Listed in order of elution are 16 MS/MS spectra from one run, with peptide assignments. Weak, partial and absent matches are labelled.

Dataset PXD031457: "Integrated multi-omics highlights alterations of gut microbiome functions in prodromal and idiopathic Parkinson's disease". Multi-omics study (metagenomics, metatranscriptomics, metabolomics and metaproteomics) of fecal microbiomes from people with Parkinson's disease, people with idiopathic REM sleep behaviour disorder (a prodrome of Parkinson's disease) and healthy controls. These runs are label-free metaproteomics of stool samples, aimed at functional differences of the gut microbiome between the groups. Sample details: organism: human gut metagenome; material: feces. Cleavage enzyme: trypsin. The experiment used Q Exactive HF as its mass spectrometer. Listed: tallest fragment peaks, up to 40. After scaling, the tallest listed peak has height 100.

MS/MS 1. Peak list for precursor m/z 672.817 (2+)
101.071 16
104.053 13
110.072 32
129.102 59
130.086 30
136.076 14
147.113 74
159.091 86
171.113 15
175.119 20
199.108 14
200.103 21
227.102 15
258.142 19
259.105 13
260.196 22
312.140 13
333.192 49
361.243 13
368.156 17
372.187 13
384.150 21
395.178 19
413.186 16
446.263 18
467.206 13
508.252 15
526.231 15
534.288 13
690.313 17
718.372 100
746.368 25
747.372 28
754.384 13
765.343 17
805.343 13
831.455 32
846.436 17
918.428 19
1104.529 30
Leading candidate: TPMHISE[+14.0157]MEQK [45%]; TPMHISEME[+14.0157]QK [45%]; other [10%]
What each peak is for the first candidate:
101.071 16 imm Q
104.053 13 imm M
110.072 32 imm H
129.102 59 y1-H2O+
130.086 30 y1-NH3+
136.076 14 unassigned
147.113 74 y1+
159.091 86 unassigned
171.113 15 a2+
175.119 20 unassigned
199.108 14 b2+
200.103 21 unassigned
227.102 15 unassigned
258.142 19 y2-NH3+
259.105 13 unassigned
260.196 22 unassigned
312.140 13 b3-H2O+
333.192 49 unassigned
361.243 13 unassigned
368.156 17 unassigned
372.187 13 unassigned
384.150 21 unassigned
395.178 19 unassigned
413.186 16 unassigned
446.263 18 unassigned
467.206 13 b4+
508.252 15 y8++
526.231 15 unassigned
534.288 13 unassigned
690.313 17 unassigned
718.372 100 unassigned
746.368 25 unassigned
747.372 28 unassigned
754.384 13 unassigned
765.343 17 y6+
805.343 13 unassigned
831.455 32 unassigned
846.436 17 unassigned
918.428 19 unassigned
1104.529 30 unassigned

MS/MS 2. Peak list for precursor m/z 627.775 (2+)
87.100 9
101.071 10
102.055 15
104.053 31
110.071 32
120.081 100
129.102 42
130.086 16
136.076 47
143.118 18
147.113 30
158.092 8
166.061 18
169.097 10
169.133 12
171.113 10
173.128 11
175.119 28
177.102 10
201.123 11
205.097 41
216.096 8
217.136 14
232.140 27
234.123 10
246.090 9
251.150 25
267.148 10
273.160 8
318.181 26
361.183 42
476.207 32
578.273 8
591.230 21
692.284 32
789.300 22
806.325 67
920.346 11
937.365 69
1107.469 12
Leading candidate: FGIMNTDES[+27.9949]GR [85%]; other [15%]
What each peak is:
87.100 9 unassigned
101.071 10 unassigned
102.055 15 imm E
104.053 31 imm M
110.071 32 unassigned
120.081 100 imm F
129.102 42 unassigned
130.086 16 unassigned
136.076 47 unassigned
143.118 18 internal-GI-CO
147.113 30 unassigned
158.092 8 y1-NH3+
166.061 18 unassigned
169.097 10 unassigned
169.133 12 unassigned
171.113 10 internal-GI
173.128 11 unassigned
175.119 28 y1+
177.102 10 a2+
201.123 11 unassigned
205.097 41 b2+
216.096 8 internal-NT
217.136 14 unassigned
232.140 27 y2+
234.123 10 unassigned
246.090 9 internal-MN
251.150 25 unassigned
267.148 10 unassigned
273.160 8 unassigned
318.181 26 b3+
361.183 42 unassigned
476.207 32 y4+
578.273 8 unassigned
591.230 21 y5+
692.284 32 y6+
789.300 22 y7-NH3+
806.325 67 y7+
920.346 11 y8-NH3+
937.365 69 y8+
1107.469 12 y10+

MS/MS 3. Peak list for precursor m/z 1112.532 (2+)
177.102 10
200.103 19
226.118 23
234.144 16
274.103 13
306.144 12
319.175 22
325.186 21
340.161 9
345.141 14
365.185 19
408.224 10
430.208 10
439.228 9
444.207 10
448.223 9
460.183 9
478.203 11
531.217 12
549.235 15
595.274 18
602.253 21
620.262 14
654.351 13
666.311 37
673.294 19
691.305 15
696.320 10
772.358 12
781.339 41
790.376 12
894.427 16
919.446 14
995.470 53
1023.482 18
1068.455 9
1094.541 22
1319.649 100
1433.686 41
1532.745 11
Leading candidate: AAGFTGDAVNPQVTIDATEMSK picked at isotope +1 [99%]
What each peak is:
177.102 10 unassigned
200.103 19 b3+
226.118 23 internal-PQ
234.144 16 y2+
274.103 13 internal-TGD
306.144 12 internal-GFT
319.175 22 unassigned
325.186 21 internal-PQV
340.161 9 internal-NPQ
345.141 14 internal-TGDA
365.185 19 y3+
408.224 10 unassigned
430.208 10 b5-H2O+
439.228 9 internal-VNPQ
444.207 10 unassigned
448.223 9 b5+
460.183 9 unassigned
478.203 11 unassigned
531.217 12 unassigned
549.235 15 unassigned
595.274 18 y5+
602.253 21 b7-H2O+
620.262 14 b7+
654.351 13 unassigned
666.311 37 y6+
673.294 19 b8-H2O+
691.305 15 b8+
696.320 10 unassigned
772.358 12 b9-H2O+
781.339 41 y7+
790.376 12 b9+
894.427 16 y8+
919.446 14 unassigned
995.470 53 y9+
1023.482 18 unassigned
1068.455 9 unassigned
1094.541 22 y10+
1319.649 100 y12+
1433.686 41 y13+
1532.745 11 y14+

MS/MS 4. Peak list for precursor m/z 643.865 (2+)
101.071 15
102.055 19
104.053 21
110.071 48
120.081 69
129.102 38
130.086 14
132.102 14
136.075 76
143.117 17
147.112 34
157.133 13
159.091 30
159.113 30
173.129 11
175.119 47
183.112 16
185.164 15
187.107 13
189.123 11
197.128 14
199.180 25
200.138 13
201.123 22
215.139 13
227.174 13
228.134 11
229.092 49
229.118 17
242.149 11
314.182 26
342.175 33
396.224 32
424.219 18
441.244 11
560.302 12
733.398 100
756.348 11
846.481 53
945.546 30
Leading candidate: GGNLVIPSFAVGR [85%]; other [15%]
What each peak is:
101.071 15 unassigned
102.055 19 unassigned
104.053 21 unassigned
110.071 48 unassigned
120.081 69 imm F
129.102 38 unassigned
130.086 14 unassigned
132.102 14 unassigned
136.075 76 unassigned
143.117 17 unassigned
147.112 34 unassigned
157.133 13 unassigned
159.091 30 unassigned
159.113 30 unassigned
173.129 11 unassigned
175.119 47 y1+
183.112 16 unassigned
185.164 15 unassigned
187.107 13 unassigned
189.123 11 unassigned
197.128 14 unassigned
199.180 25 unassigned
200.138 13 internal-NL-CO
201.123 22 unassigned
215.139 13 unassigned
227.174 13 unassigned
228.134 11 internal-NL
229.092 49 b3+
229.118 17 unassigned
242.149 11 unassigned
314.182 26 y3-NH3+
342.175 33 b4+
396.224 32 unassigned
424.219 18 b5-NH3+
441.244 11 b5+
560.302 12 unassigned
733.398 100 y7+
756.348 11 unassigned
846.481 53 y8+
945.546 30 y9+

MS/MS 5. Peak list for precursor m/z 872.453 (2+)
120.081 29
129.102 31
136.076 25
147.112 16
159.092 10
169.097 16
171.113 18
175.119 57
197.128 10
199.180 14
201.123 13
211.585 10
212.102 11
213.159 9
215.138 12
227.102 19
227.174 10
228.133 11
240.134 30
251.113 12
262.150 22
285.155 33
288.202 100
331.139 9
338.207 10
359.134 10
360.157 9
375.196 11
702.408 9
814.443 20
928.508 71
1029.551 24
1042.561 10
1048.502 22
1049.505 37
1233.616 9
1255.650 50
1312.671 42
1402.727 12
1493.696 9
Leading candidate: LGNFGPETPETLIAER [99%]
What each peak is:
120.081 29 imm F
129.102 31 unassigned
136.076 25 unassigned
147.112 16 unassigned
159.092 10 unassigned
169.097 16 unassigned
171.113 18 b2+
175.119 57 y1+
197.128 10 internal-TL-H2O
199.180 14 internal-LI-CO
201.123 13 unassigned
211.585 10 unassigned
212.102 11 unassigned
213.159 9 unassigned
215.138 12 internal-TL
227.102 19 internal-PE
227.174 10 internal-LI
228.133 11 unassigned
240.134 30 unassigned
251.113 12 unassigned
262.150 22 unassigned
285.155 33 b3+
288.202 100 unassigned
331.139 9 unassigned
338.207 10 unassigned
359.134 10 unassigned
360.157 9 unassigned
375.196 11 y3+
702.408 9 y6+
814.443 20 unassigned
928.508 71 y8+
1029.551 24 y9+
1042.561 10 unassigned
1048.502 22 unassigned
1049.505 37 unassigned
1233.616 9 unassigned
1255.650 50 y11+
1312.671 42 y12+
1402.727 12 unassigned
1493.696 9 unassigned

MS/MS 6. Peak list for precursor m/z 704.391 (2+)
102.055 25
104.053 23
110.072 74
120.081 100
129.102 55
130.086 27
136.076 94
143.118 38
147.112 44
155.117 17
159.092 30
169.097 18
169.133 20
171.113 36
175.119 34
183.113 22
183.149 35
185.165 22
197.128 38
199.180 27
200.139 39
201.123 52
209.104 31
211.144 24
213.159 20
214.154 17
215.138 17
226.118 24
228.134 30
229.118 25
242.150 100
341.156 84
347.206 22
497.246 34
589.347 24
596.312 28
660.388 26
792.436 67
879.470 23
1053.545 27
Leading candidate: AGILGGFPVVGVHAN [90%]
What each peak is:
102.055 25 unassigned
104.053 23 unassigned
110.072 74 imm H
120.081 100 imm F
129.102 55 unassigned
130.086 27 unassigned
136.076 94 unassigned
143.118 38 unassigned
147.112 44 unassigned
155.117 17 unassigned
159.092 30 unassigned
169.097 18 unassigned
169.133 20 unassigned
171.113 36 unassigned
175.119 34 unassigned
183.113 22 unassigned
183.149 35 unassigned
185.165 22 unassigned
197.128 38 unassigned
199.180 27 unassigned
200.139 39 unassigned
201.123 52 unassigned
209.104 31 unassigned
211.144 24 unassigned
213.159 20 unassigned
214.154 17 a3+
215.138 17 unassigned
226.118 24 unassigned
228.134 30 internal-LGG
229.118 25 unassigned
242.150 100 b3+
341.156 84 y3+
347.206 22 unassigned
497.246 34 y5+
589.347 24 internal-PVVGVH
596.312 28 y6+
660.388 26 unassigned
792.436 67 y8+
879.470 23 unassigned
1053.545 27 y11+

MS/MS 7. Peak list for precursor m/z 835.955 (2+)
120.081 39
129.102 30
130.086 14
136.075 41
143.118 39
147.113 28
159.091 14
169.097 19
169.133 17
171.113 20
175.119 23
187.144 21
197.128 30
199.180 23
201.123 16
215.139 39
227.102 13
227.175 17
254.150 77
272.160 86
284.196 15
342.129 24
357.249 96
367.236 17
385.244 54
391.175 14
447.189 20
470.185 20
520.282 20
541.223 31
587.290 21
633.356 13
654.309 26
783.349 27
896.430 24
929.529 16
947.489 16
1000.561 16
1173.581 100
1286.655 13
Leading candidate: none found

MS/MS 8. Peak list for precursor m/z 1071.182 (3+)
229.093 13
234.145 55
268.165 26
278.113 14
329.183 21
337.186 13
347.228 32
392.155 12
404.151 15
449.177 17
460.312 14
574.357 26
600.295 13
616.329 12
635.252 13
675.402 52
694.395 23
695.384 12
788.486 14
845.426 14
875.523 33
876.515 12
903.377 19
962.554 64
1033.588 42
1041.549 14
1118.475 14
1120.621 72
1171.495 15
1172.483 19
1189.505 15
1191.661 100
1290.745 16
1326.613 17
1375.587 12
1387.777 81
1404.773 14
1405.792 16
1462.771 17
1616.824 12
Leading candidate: GIGSSNSDNASQAWGYGGNPVASASSITNLISK picked at isotope +1 [98%]
What each peak is:
229.093 13 internal-GGN
234.145 55 y2+
268.165 26 internal-PVA
278.113 14 internal-GYG
329.183 21 internal-ITN
337.186 13 unassigned
347.228 32 y3+
392.155 12 internal-YGGN
404.151 15 unassigned
449.177 17 unassigned
460.312 14 y4+
574.357 26 y5+
600.295 13 unassigned
616.329 12 unassigned
635.252 13 unassigned
675.402 52 y6+
694.395 23 y14++
695.384 12 unassigned
788.486 14 y7+
845.426 14 unassigned
875.523 33 y8+
876.515 12 unassigned
903.377 19 b10+
962.554 64 y9+
1033.588 42 y10+
1041.549 14 unassigned
1118.475 14 b12+
1120.621 72 y11+
1171.495 15 b13-H2O+
1172.483 19 b13-NH3+
1189.505 15 b13+
1191.661 100 y12+
1290.745 16 unassigned
1326.613 17 unassigned
1375.587 12 b14+
1387.777 81 y14+
1404.773 14 unassigned
1405.792 16 unassigned
1462.771 17 unassigned
1616.824 12 unassigned

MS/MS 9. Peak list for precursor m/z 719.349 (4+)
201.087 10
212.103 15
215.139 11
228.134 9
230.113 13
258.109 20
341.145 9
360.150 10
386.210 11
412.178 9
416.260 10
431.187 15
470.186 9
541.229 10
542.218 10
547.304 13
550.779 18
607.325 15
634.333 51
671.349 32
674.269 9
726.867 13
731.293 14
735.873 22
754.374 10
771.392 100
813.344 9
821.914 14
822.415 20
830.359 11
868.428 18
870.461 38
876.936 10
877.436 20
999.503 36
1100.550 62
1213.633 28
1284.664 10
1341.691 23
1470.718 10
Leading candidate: ASSNAQDGVSSVQTAEGALTEVHSMLQR picked at isotope +1 [99%]
What each peak is:
201.087 10 internal-AE
212.103 15 internal-QT-H2O
215.139 11 internal-LT
228.134 9 internal-VQ
230.113 13 internal-QT
258.109 20 internal-AEG
341.145 9 unassigned
360.150 10 b4+
386.210 11 unassigned
412.178 9 unassigned
416.260 10 y3+
431.187 15 b5+
470.186 9 unassigned
541.229 10 unassigned
542.218 10 b6-NH3+
547.304 13 y4+
550.779 18 y9++
607.325 15 y10++
634.333 51 y5+
671.349 32 y12++
674.269 9 b7+
726.867 13 y13-H2O++
731.293 14 b8+
735.873 22 y13++
754.374 10 unassigned
771.392 100 y6+
813.344 9 unassigned
821.914 14 y15++
822.415 20 y15++ isotope
830.359 11 b9+
868.428 18 unassigned
870.461 38 y7+
876.936 10 y16-H2O++
877.436 20 y16-NH3++
999.503 36 y8+
1100.550 62 y9+
1213.633 28 y10+
1284.664 10 y11+
1341.691 23 y12+
1470.718 10 unassigned

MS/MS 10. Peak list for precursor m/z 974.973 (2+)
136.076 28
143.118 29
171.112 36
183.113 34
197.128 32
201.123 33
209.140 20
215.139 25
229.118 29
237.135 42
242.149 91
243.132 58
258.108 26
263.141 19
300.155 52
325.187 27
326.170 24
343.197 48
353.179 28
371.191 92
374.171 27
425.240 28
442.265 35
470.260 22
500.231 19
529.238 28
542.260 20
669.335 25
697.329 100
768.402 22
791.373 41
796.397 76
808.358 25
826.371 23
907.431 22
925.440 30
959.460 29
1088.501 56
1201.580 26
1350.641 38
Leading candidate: AGLEVEPFESVHVYELM [90%]
What each peak is:
136.076 28 imm Y
143.118 29 unassigned
171.112 36 unassigned
183.113 34 unassigned
197.128 32 unassigned
201.123 33 unassigned
209.140 20 unassigned
215.139 25 unassigned
229.118 29 unassigned
237.135 42 unassigned
242.149 91 b3+
243.132 58 unassigned
258.108 26 unassigned
263.141 19 y2+
300.155 52 internal-GLE
325.187 27 unassigned
326.170 24 internal-VEP
343.197 48 a4+
353.179 28 b4-H2O+
371.191 92 b4+
374.171 27 y3-H2O+
425.240 28 unassigned
442.265 35 a5+
470.260 22 b5+
500.231 19 unassigned
529.238 28 internal-HVYE
542.260 20 unassigned
669.335 25 unassigned
697.329 100 internal-PFESVH
768.402 22 unassigned
791.373 41 y6+
796.397 76 unassigned
808.358 25 unassigned
826.371 23 unassigned
907.431 22 unassigned
925.440 30 unassigned
959.460 29 y8-H2O+
1088.501 56 y9-H2O+
1201.580 26 unassigned
1350.641 38 y11+

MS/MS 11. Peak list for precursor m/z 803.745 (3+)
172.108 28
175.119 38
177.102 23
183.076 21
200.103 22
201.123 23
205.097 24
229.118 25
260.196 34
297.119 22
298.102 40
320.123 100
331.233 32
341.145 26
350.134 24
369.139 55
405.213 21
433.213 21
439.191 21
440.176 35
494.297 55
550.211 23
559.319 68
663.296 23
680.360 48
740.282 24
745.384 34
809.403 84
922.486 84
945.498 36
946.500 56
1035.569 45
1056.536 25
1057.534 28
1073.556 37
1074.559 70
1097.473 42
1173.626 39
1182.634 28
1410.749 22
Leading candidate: no confident match

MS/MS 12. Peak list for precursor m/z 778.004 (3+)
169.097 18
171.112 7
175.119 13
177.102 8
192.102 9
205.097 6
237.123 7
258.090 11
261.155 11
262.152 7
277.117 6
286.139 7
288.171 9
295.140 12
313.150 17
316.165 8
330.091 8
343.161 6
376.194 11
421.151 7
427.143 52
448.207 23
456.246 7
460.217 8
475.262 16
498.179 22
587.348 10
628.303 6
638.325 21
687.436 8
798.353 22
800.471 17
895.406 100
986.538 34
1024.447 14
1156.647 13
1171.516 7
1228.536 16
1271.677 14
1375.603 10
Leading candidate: C[+39.9949]WPAFPSQFGFEPC[+57.0215]YVNSR [75%]; other [25%]
What each peak is:
169.097 18 internal-PA
171.112 7 unassigned
175.119 13 y1+
177.102 8 internal-FG-CO
192.102 9 unassigned
205.097 6 internal-FG
237.123 7 unassigned
258.090 11 internal-PC[+57.0215]
261.155 11 unassigned
262.152 7 y2+
277.117 6 internal-FE
286.139 7 unassigned
288.171 9 unassigned
295.140 12 internal-PSQ-H2O
313.150 17 internal-PSQ
316.165 8 internal-PAF
330.091 8 b2+
343.161 6 unassigned
376.194 11 y3+
421.151 7 internal-PC[+57.0215]Y
427.143 52 b3+
448.207 23 y7++
456.246 7 unassigned
460.217 8 internal-FPSQ
475.262 16 y4+
498.179 22 b4+
587.348 10 unassigned
628.303 6 internal-PAFPSQ
638.325 21 y5+
687.436 8 unassigned
798.353 22 y6+
800.471 17 unassigned
895.406 100 y7+
986.538 34 unassigned
1024.447 14 y8+
1156.647 13 unassigned
1171.516 7 y9+
1228.536 16 y10+
1271.677 14 unassigned
1375.603 10 y11+

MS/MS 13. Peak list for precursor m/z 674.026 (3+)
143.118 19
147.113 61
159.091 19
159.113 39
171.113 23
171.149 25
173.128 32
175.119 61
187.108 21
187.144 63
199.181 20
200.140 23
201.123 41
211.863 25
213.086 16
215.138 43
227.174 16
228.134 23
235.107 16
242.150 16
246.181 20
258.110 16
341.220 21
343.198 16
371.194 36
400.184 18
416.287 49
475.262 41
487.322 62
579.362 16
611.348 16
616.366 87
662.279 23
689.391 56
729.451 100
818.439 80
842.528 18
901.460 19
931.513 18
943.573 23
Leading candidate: FDNDAVVSVETLIEAGIVK picked at isotope +1 [99%]
What each peak is:
143.118 19 unassigned
147.113 61 y1+
159.091 19 unassigned
159.113 39 unassigned
171.113 23 unassigned
171.149 25 unassigned
173.128 32 unassigned
175.119 61 unassigned
187.108 21 unassigned
187.144 63 unassigned
199.181 20 unassigned
200.140 23 unassigned
201.123 41 unassigned
211.863 25 unassigned
213.086 16 unassigned
215.138 43 unassigned
227.174 16 unassigned
228.134 23 unassigned
235.107 16 a2+
242.150 16 internal-AGI
246.181 20 y2+
258.110 16 internal-EAG
341.220 21 internal-AGIV
343.198 16 unassigned
371.194 36 internal-IEAG
400.184 18 internal-NDAV
416.287 49 y4+
475.262 41 unassigned
487.322 62 y5+
579.362 16 unassigned
611.348 16 unassigned
616.366 87 y6+
662.279 23 b6+
689.391 56 unassigned
729.451 100 y7+
818.439 80 unassigned
842.528 18 y8+
901.460 19 unassigned
931.513 18 unassigned
943.573 23 unassigned

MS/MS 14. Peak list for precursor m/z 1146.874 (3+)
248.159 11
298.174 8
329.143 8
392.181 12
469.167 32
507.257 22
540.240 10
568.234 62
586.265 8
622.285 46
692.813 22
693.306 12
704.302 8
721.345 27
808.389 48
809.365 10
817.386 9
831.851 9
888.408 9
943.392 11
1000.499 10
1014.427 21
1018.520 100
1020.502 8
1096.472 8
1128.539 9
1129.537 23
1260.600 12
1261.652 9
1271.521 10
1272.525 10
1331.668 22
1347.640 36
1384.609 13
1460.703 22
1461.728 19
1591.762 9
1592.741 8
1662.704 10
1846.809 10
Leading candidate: DSEHVPMFAEQLYDLAMLSNQPLSVDQMTK picked at isotope +1 [99%]
What each peak is:
248.159 11 y2+
298.174 8 internal-PLS
329.143 8 internal-AEQ
392.181 12 internal-LYD
469.167 32 b4+
507.257 22 y4+
540.240 10 a5+
568.234 62 b5+
586.265 8 unassigned
622.285 46 y5+
692.813 22 b12++
693.306 12 unassigned
704.302 8 internal-PMFAEQ
721.345 27 y6+
808.389 48 y7+
809.365 10 unassigned
817.386 9 unassigned
831.851 9 b14++
888.408 9 b15++
943.392 11 b8+
1000.499 10 y9-H2O+
1014.427 21 b9+
1018.520 100 y9+
1020.502 8 unassigned
1096.472 8 unassigned
1128.539 9 unassigned
1129.537 23 y10-NH3+
1260.600 12 y11+
1261.652 9 unassigned
1271.521 10 b11+
1272.525 10 b11+ isotope
1331.668 22 unassigned
1347.640 36 y12+
1384.609 13 b12+
1460.703 22 y13+
1461.728 19 unassigned
1591.762 9 y14+
1592.741 8 unassigned
1662.704 10 b14+
1846.809 10 b16+

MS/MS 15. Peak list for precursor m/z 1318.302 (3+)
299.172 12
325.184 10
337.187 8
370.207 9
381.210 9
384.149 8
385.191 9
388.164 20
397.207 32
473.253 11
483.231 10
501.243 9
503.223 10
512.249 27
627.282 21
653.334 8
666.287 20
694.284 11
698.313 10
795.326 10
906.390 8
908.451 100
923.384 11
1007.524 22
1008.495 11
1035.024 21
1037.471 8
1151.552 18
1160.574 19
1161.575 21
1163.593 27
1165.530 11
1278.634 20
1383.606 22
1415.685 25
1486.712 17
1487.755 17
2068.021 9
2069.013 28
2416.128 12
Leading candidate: AMGIGAPN[+0.9840]GNFYTGAIEFAPNLAWAHDGVVPLADMFSK picked at isotope +2 [55%]; AMGIGAPNGNFYTGAIEFAPN[+0.9840]LAWAHDGVVPLADMFSK picked at isotope +2 [20%]; AMGIGAPNGN[+0.9840]FYTGAIEFAPNLAWAHDGVVPLADMFSK picked at isotope +2 [10%]
What each peak is for the first candidate:
299.172 12 unassigned
325.184 10 internal-PNL
337.187 8 unassigned
370.207 9 unassigned
381.210 9 y3+
384.149 8 internal-PN[+0.9840]GN
385.191 9 unassigned
388.164 20 unassigned
397.207 32 internal-PLAD
473.253 11 a6+
483.231 10 b6-H2O+
501.243 9 b6+
503.223 10 unassigned
512.249 27 y4+
627.282 21 y5+
653.334 8 internal-PNLAWA
666.287 20 unassigned
694.284 11 unassigned
698.313 10 y6+
795.326 10 unassigned
906.390 8 unassigned
908.451 100 y8+
923.384 11 unassigned
1007.524 22 y9+
1008.495 11 unassigned
1035.024 21 unassigned
1037.471 8 unassigned
1151.552 18 unassigned
1160.574 19 unassigned
1161.575 21 unassigned
1163.593 27 y11+
1165.530 11 unassigned
1278.634 20 y12+
1383.606 22 unassigned
1415.685 25 y13+
1486.712 17 y14+
1487.755 17 unassigned
2068.021 9 y19+
2069.013 28 y19+ isotope
2416.128 12 unassigned

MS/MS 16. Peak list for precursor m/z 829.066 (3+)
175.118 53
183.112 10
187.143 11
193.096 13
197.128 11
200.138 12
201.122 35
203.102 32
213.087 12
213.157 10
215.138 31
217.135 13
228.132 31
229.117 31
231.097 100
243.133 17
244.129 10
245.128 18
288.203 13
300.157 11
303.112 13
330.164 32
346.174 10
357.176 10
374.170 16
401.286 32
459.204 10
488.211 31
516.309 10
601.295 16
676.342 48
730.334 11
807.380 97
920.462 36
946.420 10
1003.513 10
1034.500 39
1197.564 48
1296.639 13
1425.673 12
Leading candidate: TEVEPFENIEVYNLMC[+57.0215]DLLR picked at isotope +1 [99%]
What each peak is:
175.118 53 y1+
183.112 10 unassigned
187.143 11 unassigned
193.096 13 unassigned
197.128 11 unassigned
200.138 12 internal-NI-CO
201.122 35 internal-EV-CO
203.102 32 a2+
213.087 12 b2-H2O+
213.157 10 unassigned
215.138 31 internal-IE-CO
217.135 13 unassigned
228.132 31 internal-NI
229.117 31 internal-EV
231.097 100 b2+
243.133 17 internal-IE
244.129 10 unassigned
245.128 18 internal-PF
288.203 13 y2+
300.157 11 unassigned
303.112 13 unassigned
330.164 32 b3+
346.174 10 unassigned
357.176 10 internal-ENI
374.170 16 internal-EPF
401.286 32 y3+
459.204 10 b4+
488.211 31 internal-PFEN
516.309 10 y4+
601.295 16 internal-PFENI
676.342 48 y5+
730.334 11 internal-PFENIE
807.380 97 y6+
920.462 36 y7+
946.420 10 b8+
1003.513 10 unassigned
1034.500 39 y8+
1197.564 48 y9+
1296.639 13 y10+
1425.673 12 y11+